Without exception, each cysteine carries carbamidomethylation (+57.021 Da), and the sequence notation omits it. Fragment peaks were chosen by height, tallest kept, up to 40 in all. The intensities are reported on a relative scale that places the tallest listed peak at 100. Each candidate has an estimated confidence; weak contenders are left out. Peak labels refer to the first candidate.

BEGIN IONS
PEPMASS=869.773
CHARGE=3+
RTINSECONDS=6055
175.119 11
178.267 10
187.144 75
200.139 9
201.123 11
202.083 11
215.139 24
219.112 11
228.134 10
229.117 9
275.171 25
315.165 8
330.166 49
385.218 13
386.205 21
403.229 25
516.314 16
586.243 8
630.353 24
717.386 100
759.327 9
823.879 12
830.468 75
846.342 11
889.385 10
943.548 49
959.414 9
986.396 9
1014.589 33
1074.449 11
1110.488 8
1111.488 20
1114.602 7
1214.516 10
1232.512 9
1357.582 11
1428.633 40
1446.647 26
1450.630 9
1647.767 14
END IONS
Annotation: y3 275.171, y4 403.229, y5 516.314, y6 630.353, y7 717.386, y8 830.468, y9 943.548, y10 1014.589, b2 215.139, b3 330.166, b14 1446.647, y2-H2O 200.139, y2-NH3 201.123, y4-H2O 385.218, y4-NH3 386.205, b13-H2O 1357.582, b14-H2O 1428.633, b16-H2O++ 823.879, a2 187.144, int(SN) 202.083, int(AF) 219.112, int(NI) 228.134, int(LD) 229.117, int(LSN) 315.165
Candidate: TLDLSYNGHTADSAFALLSNIQGAK (0.90)
PTMs: none | Molecular formula: C114H179N31O39 | Cleavages seen: 11 of 24 | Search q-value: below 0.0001 | Neutral mass: 2606.297 Da | Order not fixed by the main ion series: T1-L2, L4-A14, G23-K25

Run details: Sample details: organism: Cuerna striata; material: spermatostyles (pooled from several males); extract: SDS-PAGE gel slice, in-gel tryptic digest; fraction: gel slice 2. Proteolysis was carried out with trypsin. Measured on Orbitrap Fusion Lumos.